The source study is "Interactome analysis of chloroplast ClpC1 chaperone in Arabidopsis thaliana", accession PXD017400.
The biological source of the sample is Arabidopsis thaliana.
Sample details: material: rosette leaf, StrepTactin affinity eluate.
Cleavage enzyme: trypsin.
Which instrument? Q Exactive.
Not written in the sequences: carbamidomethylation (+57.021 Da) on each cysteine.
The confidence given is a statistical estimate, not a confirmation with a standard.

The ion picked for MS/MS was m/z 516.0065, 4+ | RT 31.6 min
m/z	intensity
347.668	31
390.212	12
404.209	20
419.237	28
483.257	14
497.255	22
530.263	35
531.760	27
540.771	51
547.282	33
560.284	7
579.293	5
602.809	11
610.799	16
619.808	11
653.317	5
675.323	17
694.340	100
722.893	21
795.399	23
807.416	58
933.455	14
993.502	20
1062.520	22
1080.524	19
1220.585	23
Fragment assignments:
| m/z | ion |
|---|---|
| 547.282 | y5 |
| 795.399 | y7 +TF |
| 579.293 | b5 |
| 694.340 | b6 +D |
| 347.668 | b6^2+ |
| 807.416 | b7 +I |
| 404.209 | b7^2+ |
| 993.502 | b8 +W |
| 497.255 | b8^2+ |
| 1080.524 | b9 +S |
| 540.771 | b9^2+ |
| 530.263 | y5-NH3 |
| 1062.520 | b9-H2O |
| 531.760 | b9-H2O^2+ |
| 675.323 | b11-H2O^2+ |
Match: GVERHDIWSWTFQNSAK - 90%
Modifications: none
Chemical formula: C93H133N27O27
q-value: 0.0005